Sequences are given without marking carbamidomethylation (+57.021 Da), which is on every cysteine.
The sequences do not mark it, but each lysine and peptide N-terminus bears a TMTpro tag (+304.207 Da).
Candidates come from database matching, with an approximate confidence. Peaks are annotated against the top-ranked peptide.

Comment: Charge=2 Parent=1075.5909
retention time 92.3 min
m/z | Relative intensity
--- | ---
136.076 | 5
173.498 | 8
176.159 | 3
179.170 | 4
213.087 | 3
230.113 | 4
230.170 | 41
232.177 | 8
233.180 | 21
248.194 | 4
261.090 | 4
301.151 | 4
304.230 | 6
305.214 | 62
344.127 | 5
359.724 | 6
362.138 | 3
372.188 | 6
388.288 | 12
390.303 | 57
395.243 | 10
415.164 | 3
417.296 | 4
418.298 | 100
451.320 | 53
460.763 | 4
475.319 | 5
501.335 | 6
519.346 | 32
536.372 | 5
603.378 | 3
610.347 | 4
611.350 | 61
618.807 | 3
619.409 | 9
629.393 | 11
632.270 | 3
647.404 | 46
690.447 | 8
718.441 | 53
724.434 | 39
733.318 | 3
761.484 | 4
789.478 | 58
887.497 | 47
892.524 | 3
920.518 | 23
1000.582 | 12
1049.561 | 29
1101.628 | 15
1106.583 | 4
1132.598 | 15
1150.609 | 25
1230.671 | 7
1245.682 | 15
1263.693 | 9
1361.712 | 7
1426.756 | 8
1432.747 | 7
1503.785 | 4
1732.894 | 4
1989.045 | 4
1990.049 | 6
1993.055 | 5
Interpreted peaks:
136.08 imm(Y)
230.11 internal-TQ
261.09 internal-ME
301.15 internal-TQA
305.21 tag ion
344.13 internal-MET-H2O
362.14 internal-MET
372.19 internal-TQAA
390.30 a1+
418.30 b1+
451.32 y1+
501.34 b2-H2O+
519.35 b2+
611.35 y2+
619.41 a3+
629.39 b3-H2O+
647.40 b3+
690.45 a4+
718.44 b4+
724.43 y3+
761.48 a5+
789.48 b5+
887.50 y4+
892.52 a6+
920.52 b6+
1000.58 y5+
1049.56 b7+
1101.63 y6+
1132.60 b8-H2O+
1150.61 b8+
1230.67 y7+
1245.68 b9-H2O+
1263.69 b9+
1361.71 y8+
1426.76 b10+
1432.75 y9+
1503.79 y10+
1732.89 y12+
Possible peptides: {"ITQAAMETIYLCK": "99%"}
Modified residues: only the fixed ones | Theoretical neutral mass: 2149.1772 Da | Mass error: -4.6 ppm | Bonds covered: 12 of 12 | Organism: Rattus norvegicus

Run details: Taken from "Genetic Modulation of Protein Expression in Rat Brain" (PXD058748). Source organism: Rattus norvegicus. Conditions of this sample: material: whole brain. Peptides were generated by digestion with trypsin. Spectra were recorded on Orbitrap Fusion using HCD fragmentation.